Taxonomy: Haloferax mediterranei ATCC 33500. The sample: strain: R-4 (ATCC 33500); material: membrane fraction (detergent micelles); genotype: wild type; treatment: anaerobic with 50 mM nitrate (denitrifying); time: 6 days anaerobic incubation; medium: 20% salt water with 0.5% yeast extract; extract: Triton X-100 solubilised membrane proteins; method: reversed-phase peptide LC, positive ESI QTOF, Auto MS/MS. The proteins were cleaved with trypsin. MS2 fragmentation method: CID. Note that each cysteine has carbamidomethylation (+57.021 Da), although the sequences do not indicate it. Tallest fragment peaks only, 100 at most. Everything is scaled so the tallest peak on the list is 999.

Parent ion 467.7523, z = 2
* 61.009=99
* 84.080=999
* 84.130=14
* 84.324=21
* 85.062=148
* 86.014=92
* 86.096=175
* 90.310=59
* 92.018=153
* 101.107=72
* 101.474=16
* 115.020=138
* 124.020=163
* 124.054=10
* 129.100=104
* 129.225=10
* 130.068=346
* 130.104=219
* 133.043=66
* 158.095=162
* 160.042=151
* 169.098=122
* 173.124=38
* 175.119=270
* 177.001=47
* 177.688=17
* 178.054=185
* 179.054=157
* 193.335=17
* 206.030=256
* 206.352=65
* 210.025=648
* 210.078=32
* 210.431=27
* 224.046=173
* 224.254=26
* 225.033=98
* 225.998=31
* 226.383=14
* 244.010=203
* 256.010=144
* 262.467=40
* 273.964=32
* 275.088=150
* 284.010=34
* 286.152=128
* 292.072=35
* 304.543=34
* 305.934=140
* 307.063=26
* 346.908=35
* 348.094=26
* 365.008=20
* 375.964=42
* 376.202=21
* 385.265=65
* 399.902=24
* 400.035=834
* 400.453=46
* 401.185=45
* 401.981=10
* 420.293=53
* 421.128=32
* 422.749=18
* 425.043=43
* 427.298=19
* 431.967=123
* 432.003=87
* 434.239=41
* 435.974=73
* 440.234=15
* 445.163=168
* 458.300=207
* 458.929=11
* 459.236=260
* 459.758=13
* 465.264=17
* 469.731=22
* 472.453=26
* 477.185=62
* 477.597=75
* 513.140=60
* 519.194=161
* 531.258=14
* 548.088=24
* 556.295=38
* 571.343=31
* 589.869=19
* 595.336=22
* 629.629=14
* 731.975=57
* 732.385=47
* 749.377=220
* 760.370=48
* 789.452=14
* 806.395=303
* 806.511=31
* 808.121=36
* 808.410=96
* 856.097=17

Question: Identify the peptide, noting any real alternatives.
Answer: KGCMAVIR, 0.95

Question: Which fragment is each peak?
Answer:
* 84.080 = imm. K-NH3
* 806.395 = y7
* 175.119 = y1
* 459.236 = precursor-NH3^2+
* 749.377 = y6
* 458.300 = y4
* 86.096 = imm. L/I
* 158.095 = y1-NH3
* 169.098 = b2-NH3
* 101.107 = a1
* 133.043 = imm. C(cam)
* 477.185 = b4
* 760.370 = b7
* 732.385 = a7

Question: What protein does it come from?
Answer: Copper-containing nitrite reductase (aniA, I3R6L2), residues 337 to 344.

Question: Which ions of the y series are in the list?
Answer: y1, y4, y6 and y7.

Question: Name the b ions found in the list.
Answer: b4 and b7.

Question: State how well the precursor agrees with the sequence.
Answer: Error in ppm: +1.3 (calculated m/z 467.7517).